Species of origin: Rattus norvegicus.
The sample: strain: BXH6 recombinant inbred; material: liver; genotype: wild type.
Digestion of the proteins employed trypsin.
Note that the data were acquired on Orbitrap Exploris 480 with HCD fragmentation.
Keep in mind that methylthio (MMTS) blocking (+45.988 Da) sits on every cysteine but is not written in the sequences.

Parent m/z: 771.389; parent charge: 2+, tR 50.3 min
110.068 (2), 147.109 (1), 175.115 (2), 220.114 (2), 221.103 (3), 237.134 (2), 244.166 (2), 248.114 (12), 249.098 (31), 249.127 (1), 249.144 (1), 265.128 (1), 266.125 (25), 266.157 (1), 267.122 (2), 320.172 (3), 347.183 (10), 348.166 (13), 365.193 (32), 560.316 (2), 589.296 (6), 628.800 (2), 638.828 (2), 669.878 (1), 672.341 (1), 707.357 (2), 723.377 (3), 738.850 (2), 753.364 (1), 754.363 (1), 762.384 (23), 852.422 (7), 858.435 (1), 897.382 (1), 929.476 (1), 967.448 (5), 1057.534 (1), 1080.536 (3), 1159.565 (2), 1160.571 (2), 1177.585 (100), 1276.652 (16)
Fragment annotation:
237.134  HV internal
248.114  b2-H2O
249.098  b2-NH3
266.125  b2
347.183  b3-H2O
348.166  b3-NH3
365.193  b3
560.316  y5
589.296  y10^2
638.828  y11^2
672.341  b6-H2O
707.357  y12^2
723.377  y6
762.384  precursor-H2O^2
852.422  y7
967.448  y8
1080.536  y9
1159.565  y10-H2O
1160.571  y10-H2O+i
1177.585  y10
1276.652  y11
Top candidate: QHVPLDEYSANLR [99%]
Formula: C67H104N20O22 | Matched intensity: 90% | Bonds covered: 8 of 12 | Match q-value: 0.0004 | Protein match: Isoamyl acetate-hydrolyzing esterase 1 homolog (Iah1, Q711G3) | Species: Rattus norvegicus | Neutral mass: 1540.763 Da | Order not shown by the fragments: S9-R13